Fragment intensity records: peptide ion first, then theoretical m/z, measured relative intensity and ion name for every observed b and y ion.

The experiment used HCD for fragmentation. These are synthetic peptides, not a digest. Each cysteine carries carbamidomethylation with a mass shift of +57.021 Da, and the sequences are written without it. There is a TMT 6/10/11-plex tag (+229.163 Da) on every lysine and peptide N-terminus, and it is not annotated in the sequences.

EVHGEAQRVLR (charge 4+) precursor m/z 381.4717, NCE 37
```
175.1190:38% [y1]
288.2030:13% [y2]
298.1737:10% [b3²⁺]
326.6844:5% [b4²⁺]
336.2192:1% [y5²⁺]
355.8686:11% [y9³⁺]
359.2128:100% [b1]
371.7378:17% [y6²⁺]
379.5385:2% [b8³⁺]
387.2714:15% [y3]
391.2057:9% [b5²⁺]
426.7243:3% [b6²⁺]
436.2591:5% [y7²⁺]
458.2812:48% [b2]
464.7698:56% [y8²⁺]
533.2993:6% [y9²⁺]
568.8041:2% [b8²⁺]
582.8334:2% [y10²⁺]
595.3401:4% [b3]
781.4042:2% [b5]
```

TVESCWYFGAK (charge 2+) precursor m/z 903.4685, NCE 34
```
331.2179:72% [b1]
376.2757:86% [y1]
430.2863:48% [b2]
447.3128:29% [y2]
504.3343:100% [y3]
559.3289:75% [b3]
646.3609:33% [b4]
651.4027:90% [y4]
806.3916:64% [b5]
814.4661:67% [y5]
992.4709:56% [b6]
1000.5453:35% [y6]
1155.5342:57% [b7]
1160.5760:22% [y7]
1247.6080:41% [y8]
1302.6027:29% [b8]
1359.6241:16% [b9]
1376.6506:32% [y9]
1430.6613:15% [b10]
1475.7190:19% [y10]
```

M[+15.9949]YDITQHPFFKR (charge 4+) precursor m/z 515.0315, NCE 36
```
175.1190:9% [y1]
308.5270:1% [y5³⁺]
340.2263:2% [y3²⁺]
354.2133:4% [y6³⁺]
377.2056:12% [b1]
413.7605:5% [y4²⁺]
430.5821:2% [y8³⁺]
462.2869:100% [y5²⁺]
468.2767:2% [y9³⁺]
530.8163:36% [y6²⁺]
540.2689:8% [b2]
594.8456:17% [y7²⁺]
645.3694:35% [y8²⁺]
655.2959:32% [b3]
679.4453:1% [y3]
701.9115:5% [y9²⁺]
759.4249:3% [y10²⁺]
768.3799:8% [b4]
826.5137:2% [y4]
840.9566:1% [y11²⁺]
869.4276:5% [b5]
923.5665:14% [y5]
997.4862:5% [b6]
1060.6254:1% [y6]
```

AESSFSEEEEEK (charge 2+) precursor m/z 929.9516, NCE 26
```
301.2073:56% [b1]
376.2757:100% [y1]
430.2499:87% [b2]
505.3183:62% [y2]
517.2819:43% [b3]
604.3140:39% [b4]
634.3609:58% [y3]
751.3824:49% [b5]
763.4035:49% [y4]
838.4144:24% [b6]
892.4461:51% [y5]
967.4570:50% [b7]
1021.4887:25% [y6]
1096.4996:43% [b8]
1108.5208:57% [y7]
1225.5422:49% [b9]
1255.5891:30% [y8]
1342.6212:34% [y9]
1354.5848:48% [b10]
1429.6532:72% [y10]
1483.6273:59% [b11]
1558.6958:33% [y11]
```